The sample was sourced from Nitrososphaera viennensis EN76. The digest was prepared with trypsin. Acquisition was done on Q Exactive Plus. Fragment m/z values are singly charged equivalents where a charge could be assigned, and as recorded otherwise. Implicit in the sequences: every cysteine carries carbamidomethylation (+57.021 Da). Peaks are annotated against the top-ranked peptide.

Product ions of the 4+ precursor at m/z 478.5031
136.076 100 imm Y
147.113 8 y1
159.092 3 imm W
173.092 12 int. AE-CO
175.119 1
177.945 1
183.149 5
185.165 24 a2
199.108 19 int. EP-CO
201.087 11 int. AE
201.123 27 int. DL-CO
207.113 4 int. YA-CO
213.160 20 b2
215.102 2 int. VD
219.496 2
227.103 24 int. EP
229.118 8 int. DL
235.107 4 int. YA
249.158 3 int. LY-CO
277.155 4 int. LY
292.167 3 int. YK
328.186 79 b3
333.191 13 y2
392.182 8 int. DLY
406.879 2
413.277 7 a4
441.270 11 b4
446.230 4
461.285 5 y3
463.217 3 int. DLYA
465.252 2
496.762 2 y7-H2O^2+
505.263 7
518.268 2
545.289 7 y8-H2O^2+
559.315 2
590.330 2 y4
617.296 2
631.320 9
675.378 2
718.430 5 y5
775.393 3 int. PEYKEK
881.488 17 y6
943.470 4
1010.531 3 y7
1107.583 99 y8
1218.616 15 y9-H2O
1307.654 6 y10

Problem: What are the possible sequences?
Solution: LVDLYAEPEYKEKWK - 99%

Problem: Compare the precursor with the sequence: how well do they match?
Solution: The error is +0.4 ppm, given a calculated m/z of 478.5029.